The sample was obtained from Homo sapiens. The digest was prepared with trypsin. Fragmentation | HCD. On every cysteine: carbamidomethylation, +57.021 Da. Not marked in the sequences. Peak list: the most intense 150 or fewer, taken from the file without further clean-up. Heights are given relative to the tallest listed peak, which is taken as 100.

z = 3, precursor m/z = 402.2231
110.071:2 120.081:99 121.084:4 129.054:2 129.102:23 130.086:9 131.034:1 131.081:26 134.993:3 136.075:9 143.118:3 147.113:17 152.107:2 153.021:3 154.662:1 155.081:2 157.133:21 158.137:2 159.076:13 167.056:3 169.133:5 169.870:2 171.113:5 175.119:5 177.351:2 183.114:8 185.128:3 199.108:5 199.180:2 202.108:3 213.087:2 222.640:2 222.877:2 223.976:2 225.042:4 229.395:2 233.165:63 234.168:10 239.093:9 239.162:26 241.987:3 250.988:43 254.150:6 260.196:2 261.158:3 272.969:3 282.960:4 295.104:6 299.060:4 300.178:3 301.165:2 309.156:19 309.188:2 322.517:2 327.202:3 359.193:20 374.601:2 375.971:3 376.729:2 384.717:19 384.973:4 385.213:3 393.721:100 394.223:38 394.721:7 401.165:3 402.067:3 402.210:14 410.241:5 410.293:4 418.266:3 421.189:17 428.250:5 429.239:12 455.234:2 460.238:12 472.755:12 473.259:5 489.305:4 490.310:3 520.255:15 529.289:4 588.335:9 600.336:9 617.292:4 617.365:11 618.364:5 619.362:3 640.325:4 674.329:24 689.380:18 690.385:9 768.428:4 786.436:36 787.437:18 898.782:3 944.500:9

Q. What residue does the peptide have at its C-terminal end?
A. That is lysine (K).

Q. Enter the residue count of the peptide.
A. 11 residues in total.

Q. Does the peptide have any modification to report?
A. No, none.

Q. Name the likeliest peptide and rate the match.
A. FISAPTKTPDK
ID confidence: firm, 99%

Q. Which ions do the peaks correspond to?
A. {"120.081": "imm F", "121.084": "imm F isotope", "129.102": "y1-H2O", "130.086": "y1-NH3", "131.081": "internal SA-CO", "147.113": "y1", "159.076": "internal SA", "171.113": "internal PT-CO", "199.108": "internal PT", "213.087": "internal PD", "233.165": "a2", "234.168": "a2 isotope", "261.158": "b2", "327.202": "internal PTK", "359.193": "y3", "384.717": "y7-H2O^2+", "385.213": "y7-NH3^2+", "393.721": "y7^2+", "394.223": "y7^2+ isotope", "428.250": "internal PTKT", "429.239": "y8^2+", "460.238": "y4", "472.755": "y9^2+", "473.259": "y9^2+ isotope", "529.289": "y10^2+", "588.335": "y5", "640.325": "internal PTKTPD", "689.380": "y6", "690.385": "y6 isotope", "768.428": "y7-H2O", "786.436": "y7", "787.437": "y7 isotope", "944.500": "y9"}